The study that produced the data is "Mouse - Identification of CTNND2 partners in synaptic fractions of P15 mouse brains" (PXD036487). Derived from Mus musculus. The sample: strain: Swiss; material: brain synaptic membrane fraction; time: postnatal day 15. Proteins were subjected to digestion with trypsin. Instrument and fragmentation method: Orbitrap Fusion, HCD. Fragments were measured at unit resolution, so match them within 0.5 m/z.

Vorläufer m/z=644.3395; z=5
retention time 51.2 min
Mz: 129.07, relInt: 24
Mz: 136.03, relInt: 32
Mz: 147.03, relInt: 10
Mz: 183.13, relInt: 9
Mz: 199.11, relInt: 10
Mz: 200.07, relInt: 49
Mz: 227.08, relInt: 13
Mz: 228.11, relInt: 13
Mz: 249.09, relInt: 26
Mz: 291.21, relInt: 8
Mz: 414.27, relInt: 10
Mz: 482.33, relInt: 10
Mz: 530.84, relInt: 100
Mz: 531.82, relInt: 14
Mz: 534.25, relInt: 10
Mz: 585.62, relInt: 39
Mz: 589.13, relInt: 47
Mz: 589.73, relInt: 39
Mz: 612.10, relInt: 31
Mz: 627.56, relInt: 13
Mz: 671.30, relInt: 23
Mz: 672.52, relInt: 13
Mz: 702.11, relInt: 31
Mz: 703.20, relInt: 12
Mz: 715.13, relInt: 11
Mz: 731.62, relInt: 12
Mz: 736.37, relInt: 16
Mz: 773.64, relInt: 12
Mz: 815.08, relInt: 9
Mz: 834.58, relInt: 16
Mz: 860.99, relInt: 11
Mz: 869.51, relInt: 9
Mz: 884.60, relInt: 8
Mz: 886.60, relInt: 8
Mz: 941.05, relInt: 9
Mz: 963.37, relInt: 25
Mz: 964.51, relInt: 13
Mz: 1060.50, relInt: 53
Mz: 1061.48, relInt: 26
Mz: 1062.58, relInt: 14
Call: YLHSLNIVHRDIKPENLLVYEHQDGSK (fairly confident, 90%)
Mods: none
Elemental formula: C144H225N41O43
Monoisotopic mass: 3216.6680 Da
Precursor mass error: -2.1 ppm
Backbone bonds with an ion: 9 of 26
Protein match: Serine/threonine-protein kinase DCLK1 (Dclk1, Q9JLM8)
Position in protein: 517-543
Neutral mass: 3216.661 Da
Stretches of unproven order: Y1-H3, S4-I12, P14-E15, N16-V19, Y20-E21, Q23-D24, G25-S26
Ion assignments: 530.84 (b13^3) | 1060.50 (b9-NH3) | 136.03 (imm Y) | 702.11 (y12^2) | 1061.48 (b9-NH3 13C) | 249.09 (a2) | 963.37 (y8) | 129.07 (y1-H2O) | 671.30 (y6) | 964.51 (y8 13C) | 731.62 (b12^2) | 414.27 (b3) | 147.03 (y1) | 482.33 (y8^2) | 534.25 (y5) | 815.08 (y14^2) | 291.21 (y3)